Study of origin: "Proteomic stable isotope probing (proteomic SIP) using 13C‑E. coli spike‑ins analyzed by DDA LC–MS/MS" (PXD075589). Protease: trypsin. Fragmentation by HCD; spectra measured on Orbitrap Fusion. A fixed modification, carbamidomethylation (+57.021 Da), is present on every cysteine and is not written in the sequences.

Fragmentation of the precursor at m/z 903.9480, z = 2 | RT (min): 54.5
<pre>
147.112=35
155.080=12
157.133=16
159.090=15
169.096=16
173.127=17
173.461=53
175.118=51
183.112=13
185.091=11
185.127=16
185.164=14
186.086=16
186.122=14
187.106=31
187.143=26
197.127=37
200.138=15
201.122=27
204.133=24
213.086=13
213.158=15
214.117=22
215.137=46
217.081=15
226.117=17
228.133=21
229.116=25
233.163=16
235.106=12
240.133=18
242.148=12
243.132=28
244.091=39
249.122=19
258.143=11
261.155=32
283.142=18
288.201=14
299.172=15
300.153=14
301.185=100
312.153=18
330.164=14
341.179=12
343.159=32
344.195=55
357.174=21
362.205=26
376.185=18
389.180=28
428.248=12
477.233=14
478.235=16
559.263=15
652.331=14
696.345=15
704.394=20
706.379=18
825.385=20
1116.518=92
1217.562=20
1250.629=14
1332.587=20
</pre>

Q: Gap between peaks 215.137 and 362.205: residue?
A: The interval measures 147.068 and matches phenylalanine (F), residue mass 147.068.

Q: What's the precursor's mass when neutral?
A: 1805.881 Da; that is (m/z − 1.00728) times 2.

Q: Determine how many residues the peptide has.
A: The peptide has 16 residues.

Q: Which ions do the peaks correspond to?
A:
| m/z | ion |
|---|---|
| 175.12 | y1 |
| 696.35 | y6 |
| 825.39 | y7 |
| 1116.52 | y10 |
| 1217.56 | y11 |
| 1332.59 | y12 |
| 215.14 | b2 |
| 362.21 | b3 |
| 197.13 | b2-H2O |
| 344.20 | b3-H2O |
| 187.14 | a2 |
| 312.15 | int(LDT-H2O) |
| 330.16 | int(LDT) |
| 376.19 | int(FLD) |
| 477.23 | int(TFLD) |

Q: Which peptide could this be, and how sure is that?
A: ITFLDTPGHEAFTAMR
Estimated confidence: 0.99